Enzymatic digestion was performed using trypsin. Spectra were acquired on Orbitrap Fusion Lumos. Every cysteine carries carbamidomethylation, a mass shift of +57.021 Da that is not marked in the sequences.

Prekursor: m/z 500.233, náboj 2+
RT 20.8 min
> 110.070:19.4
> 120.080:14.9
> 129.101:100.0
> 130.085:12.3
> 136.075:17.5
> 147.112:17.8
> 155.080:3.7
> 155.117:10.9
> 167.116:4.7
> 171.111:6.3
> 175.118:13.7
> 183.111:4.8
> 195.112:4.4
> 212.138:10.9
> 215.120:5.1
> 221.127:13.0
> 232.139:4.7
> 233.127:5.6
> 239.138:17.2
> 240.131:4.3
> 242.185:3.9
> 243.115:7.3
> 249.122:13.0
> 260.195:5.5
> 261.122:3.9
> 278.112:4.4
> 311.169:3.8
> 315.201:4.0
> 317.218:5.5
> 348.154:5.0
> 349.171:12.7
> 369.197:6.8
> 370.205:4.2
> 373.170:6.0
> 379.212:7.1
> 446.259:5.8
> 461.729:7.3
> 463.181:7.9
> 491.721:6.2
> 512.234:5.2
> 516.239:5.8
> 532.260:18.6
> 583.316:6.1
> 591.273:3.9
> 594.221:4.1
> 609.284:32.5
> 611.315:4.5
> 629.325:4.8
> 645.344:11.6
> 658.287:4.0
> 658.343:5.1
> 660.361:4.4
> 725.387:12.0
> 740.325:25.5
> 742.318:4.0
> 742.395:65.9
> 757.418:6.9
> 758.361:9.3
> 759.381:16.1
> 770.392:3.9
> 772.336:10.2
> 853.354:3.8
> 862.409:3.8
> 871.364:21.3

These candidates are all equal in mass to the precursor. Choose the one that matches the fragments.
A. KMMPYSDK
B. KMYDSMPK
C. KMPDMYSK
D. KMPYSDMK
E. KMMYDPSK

A, namely KMMPYSDK.

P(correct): 0.99
Peaks accounted for: 129.101 y1-H2O | 130.085 y1-NH3 | 136.075 Y immonium | 147.112 y1 | 243.115 b2-NH3 | 348.154 internal PYS | 349.171 y3 | 373.170 b3-H2O | 463.181 internal PYSD | 491.721 precursor-NH3++ | 512.234 y4 | 591.273 y5-H2O | 609.284 y5 | 740.325 y6 | 853.354 b7 | 871.364 y7